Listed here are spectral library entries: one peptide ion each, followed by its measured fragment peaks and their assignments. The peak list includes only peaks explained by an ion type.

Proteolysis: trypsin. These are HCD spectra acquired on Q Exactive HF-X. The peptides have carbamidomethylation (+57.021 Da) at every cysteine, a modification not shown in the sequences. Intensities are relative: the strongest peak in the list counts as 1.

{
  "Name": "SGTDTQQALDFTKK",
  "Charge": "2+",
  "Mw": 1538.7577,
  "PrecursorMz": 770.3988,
  "moz": [101.07, 129.10, 130.09, 145.06, 147.12, 246.11, 275.21, 343.13, 361.14, 376.26, 444.18, 462.19, 523.33, 572.24, 590.25, 638.36, 647.85, 698.37, 751.45, 761.39, 789.35, 822.48, 933.52, 950.54, 1061.57, 1078.61, 1179.65, 1294.68],
  "i": [0.17, 0.62, 0.19, 0.19, 0.48, 0.24, 0.26, 0.26, 0.40, 0.36, 0.31, 0.28, 0.65, 0.23, 0.14, 0.56, 0.36, 0.24, 0.46, 1.00, 0.15, 0.90, 0.36, 0.71, 0.29, 0.39, 0.43, 0.23],
  "label": ["imm Q", "y1-H2O", "y1-NH3", "b2", "y1", "b3", "y2", "b4-H2O", "b4", "y3", "b5-H2O", "b5", "y4", "b6-H2O", "b6", "y5", "y11(2+)", "y12(2+)", "y6", "prec-H2O(2+)", "b8", "y7", "y8-NH3", "y8", "y9-NH3", "y9", "y10", "y11"]
}
Match confidence: 0.99

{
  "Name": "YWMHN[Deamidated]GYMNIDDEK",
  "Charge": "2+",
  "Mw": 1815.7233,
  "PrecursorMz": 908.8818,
  "moz": [102.06, 110.07, 129.10, 130.09, 136.08, 147.11, 201.13, 228.14, 229.12, 241.12, 253.10, 258.15, 269.11, 276.16, 322.16, 350.15, 384.14, 391.19, 481.20, 506.22, 590.26, 618.26, 619.30, 659.78, 668.78, 733.28, 734.31, 827.35, 864.38, 900.36, 1084.47, 1198.46, 1199.50, 1311.56, 1318.56, 1336.56, 1426.58, 1467.58, 1541.57],
  "i": [0.07, 0.63, 0.25, 0.20, 0.31, 0.49, 0.10, 0.09, 0.09, 0.17, 0.15, 0.43, 0.31, 0.66, 0.48, 0.98, 0.09, 0.36, 0.10, 0.37, 0.24, 0.22, 0.11, 0.20, 0.64, 0.30, 0.70, 0.20, 0.18, 0.11, 0.55, 0.24, 1.00, 0.18, 0.09, 0.44, 0.11, 0.16, 0.14],
  "label": ["imm E", "imm H", "y1-H2O", "y1-NH3", "imm Y", "y1", "internal ID-CO", "internal NI", "internal ID", "internal MH-CO", "internal HN[Deamidated]", "y2-H2O", "internal MH", "y2", "a2", "b2", "internal MHN[Deamidated]", "y3", "b3", "y4", "a4", "b4", "y5", "y11-H2O(2+)", "y11(2+)", "b5", "y12(2+)", "y13(2+)", "y7", "prec-NH3(2+)", "y9", "b9", "y10", "b10", "y11-H2O", "y11", "b11", "y12", "b12"]
}
Match confidence: 0.99